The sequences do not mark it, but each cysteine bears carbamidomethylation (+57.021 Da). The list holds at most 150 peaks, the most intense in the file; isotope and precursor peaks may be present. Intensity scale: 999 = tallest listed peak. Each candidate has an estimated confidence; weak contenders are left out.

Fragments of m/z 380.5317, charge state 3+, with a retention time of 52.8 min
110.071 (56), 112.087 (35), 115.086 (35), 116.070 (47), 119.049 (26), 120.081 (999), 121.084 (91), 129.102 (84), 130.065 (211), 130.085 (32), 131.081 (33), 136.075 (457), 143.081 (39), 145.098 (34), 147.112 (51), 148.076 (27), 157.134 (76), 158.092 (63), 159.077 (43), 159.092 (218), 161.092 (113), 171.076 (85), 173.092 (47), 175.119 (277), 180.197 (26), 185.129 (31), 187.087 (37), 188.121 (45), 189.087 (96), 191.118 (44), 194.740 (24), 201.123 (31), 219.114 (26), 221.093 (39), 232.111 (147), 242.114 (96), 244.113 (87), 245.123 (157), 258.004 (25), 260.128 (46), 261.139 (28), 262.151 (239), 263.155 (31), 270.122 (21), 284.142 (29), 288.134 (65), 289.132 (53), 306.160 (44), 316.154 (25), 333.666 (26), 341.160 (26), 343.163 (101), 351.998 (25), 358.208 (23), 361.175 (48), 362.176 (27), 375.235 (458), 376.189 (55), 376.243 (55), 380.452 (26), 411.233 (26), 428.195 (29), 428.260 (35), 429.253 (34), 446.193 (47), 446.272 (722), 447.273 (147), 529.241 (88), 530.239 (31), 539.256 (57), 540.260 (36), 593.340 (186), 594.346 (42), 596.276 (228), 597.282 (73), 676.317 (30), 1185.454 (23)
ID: TSATWFALSR
How sure: 99%
Modifications: none | Precursor error: -3.4 ppm | Bonds covered: 8 of 9 | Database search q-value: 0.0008 | Source protein: Sodium/potassium-transporting ATPase subunit alpha-1 (Atp1a1, Q8VDN2) | Taxon: Mus musculus
Peak annotations: y1 +R (175.119) | y2 +S (262.151) | y3 +L (375.235) | y3++ (188.121) | y4 +A (446.272) | y5 +F (593.340) | b2 +TS (189.087) | b3 +A (260.128) | b4 +T (361.175) | y1-NH3 (158.092) | y2-NH3 (245.123) | y3-NH3 (358.208) | y4-H2O (428.260) | b2-H2O (171.076) | b3-H2O (242.114) | b4-H2O (343.163) | b5-H2O (529.241) | b6-H2O (676.317) | a2 (161.092) | internal SA-CO (131.081) | internal AT-CO (145.098) | internal AL-CO (157.134) | internal SA (159.077) | internal AT (173.092) | internal AL (185.129) | internal FA-CO (191.118) | internal LS (201.123) | internal FA (219.114) | internal TW-H2O (270.122) | internal TW (288.134) | immonium R-NH3 (112.087) | immonium F (120.081) | immonium W (159.092) | immonium F isotope (121.084) | y2 isotope (263.155) | y4 isotope (447.273) | b5-H2O isotope (530.239) | y5 isotope (594.346)

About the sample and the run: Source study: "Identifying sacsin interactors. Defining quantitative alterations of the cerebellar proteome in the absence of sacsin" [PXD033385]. The study covers Homo sapiens and Mus musculus. Recorded for this sample: strain: C57BL/6; material: cerebellum; genotype: wild type; extract: whole tissue lysate (8 M urea); method: Orbitrap Exploris 480. The proteins underwent trypsin digestion. For these spectra the fragmentation method was HCD.